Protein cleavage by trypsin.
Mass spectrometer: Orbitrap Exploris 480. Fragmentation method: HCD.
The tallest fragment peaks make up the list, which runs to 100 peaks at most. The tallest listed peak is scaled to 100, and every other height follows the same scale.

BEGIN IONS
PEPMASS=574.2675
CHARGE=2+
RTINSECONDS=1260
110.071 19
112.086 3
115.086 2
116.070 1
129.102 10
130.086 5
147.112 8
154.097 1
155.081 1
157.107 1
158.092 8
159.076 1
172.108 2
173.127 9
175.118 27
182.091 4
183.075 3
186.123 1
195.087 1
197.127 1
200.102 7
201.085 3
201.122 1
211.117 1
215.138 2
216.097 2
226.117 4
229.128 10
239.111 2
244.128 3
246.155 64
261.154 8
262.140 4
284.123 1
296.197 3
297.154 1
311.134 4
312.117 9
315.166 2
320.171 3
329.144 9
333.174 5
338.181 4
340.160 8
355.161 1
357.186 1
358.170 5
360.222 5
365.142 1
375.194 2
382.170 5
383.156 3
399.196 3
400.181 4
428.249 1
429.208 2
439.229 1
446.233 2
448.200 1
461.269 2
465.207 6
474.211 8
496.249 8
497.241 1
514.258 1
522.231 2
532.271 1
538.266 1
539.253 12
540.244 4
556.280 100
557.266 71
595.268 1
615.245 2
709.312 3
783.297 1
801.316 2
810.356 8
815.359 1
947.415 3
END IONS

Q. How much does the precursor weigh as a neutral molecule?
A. 1146.520 Da, calculated as (m/z − 1.00728) × 2.

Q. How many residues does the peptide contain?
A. 10 residues in total.

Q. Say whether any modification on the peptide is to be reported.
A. None to report.

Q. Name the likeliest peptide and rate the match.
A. {"SLHTNFDADK": "secure"}

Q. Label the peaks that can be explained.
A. 147.112 (y1); 262.140 (y2); 333.174 (y3); 448.200 (y4); 595.268 (y5); 709.312 (y6); 355.161 (y6^2+); 810.356 (y7); 947.415 (y8); 474.211 (y8^2+); 201.122 (b2); 338.181 (b3); 439.229 (b4); 815.359 (b7); 129.102 (y1-18); 130.086 (y1-17); 244.128 (y2-18); 315.166 (y3-18); 465.207 (y8-18^2+); 320.171 (b3-18); 173.127 (a2); 110.071 (imm(H))

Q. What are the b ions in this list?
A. b2, b3, b4 and b7.